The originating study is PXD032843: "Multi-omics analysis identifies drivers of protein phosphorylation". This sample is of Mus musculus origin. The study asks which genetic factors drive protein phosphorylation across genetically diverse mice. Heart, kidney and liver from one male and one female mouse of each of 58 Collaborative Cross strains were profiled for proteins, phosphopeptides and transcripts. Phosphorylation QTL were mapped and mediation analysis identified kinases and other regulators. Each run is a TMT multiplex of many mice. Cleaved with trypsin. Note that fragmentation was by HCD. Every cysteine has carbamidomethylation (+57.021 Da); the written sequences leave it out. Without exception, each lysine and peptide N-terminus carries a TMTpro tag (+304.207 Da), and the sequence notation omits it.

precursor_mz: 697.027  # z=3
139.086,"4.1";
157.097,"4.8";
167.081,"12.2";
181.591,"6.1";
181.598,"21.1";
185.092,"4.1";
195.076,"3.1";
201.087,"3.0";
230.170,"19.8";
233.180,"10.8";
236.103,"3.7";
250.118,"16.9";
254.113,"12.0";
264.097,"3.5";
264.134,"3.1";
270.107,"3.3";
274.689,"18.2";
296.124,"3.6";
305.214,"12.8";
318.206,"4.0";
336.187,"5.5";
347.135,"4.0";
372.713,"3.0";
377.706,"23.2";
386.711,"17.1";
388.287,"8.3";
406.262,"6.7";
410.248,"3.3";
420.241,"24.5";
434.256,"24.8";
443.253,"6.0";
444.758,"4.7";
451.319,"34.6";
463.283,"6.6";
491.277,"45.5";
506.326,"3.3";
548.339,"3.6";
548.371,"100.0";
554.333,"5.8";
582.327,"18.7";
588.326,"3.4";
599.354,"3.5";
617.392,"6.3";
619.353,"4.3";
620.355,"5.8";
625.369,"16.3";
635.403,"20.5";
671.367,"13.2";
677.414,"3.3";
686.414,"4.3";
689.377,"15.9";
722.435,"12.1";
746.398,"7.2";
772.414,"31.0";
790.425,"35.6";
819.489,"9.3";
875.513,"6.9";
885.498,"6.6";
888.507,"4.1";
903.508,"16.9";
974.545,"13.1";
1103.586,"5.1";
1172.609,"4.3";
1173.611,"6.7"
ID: DAPTTLAES[Phospho]PSSPK
Match probability: 0.99
Not ruled out: none
PTMs: phosphorylation on S9
Elemental formula: C75[13C]14H148N17[15N]4O33P
Calculated monoisotopic mass: 2088.0637 Da
Intensity explained: 62%
Measured neutral mass: 2088.059 Da
Residues whose order the peaks leave open: none
Marked peaks: 157.10: internal-PS-CO, 167.08: internal-PS-H2O, 185.09: internal-PS, 201.09: internal-AE, 274.69: y2++, 305.21: tag ion, 318.21: y3++, 410.25: y5++, 420.24: b1+, 444.76: y6-H3PO4++, 451.32: y1+, 463.28: a2+, 491.28: b2+, 548.37: y2+, 588.33: b3+, 617.39: y3-H2O+, 635.40: y3+, 671.37: b4-H2O+, 689.38: b4+, 722.44: y4+, 772.41: b5-H2O+, 790.43: b5+, 819.49: y5+, 875.51: a6+, 885.50: b6-H2O+, 888.51: y6-H3PO4+, 903.51: b6+, 974.55: b7+, 1103.59: b8+, 1172.61: b9-H3PO4+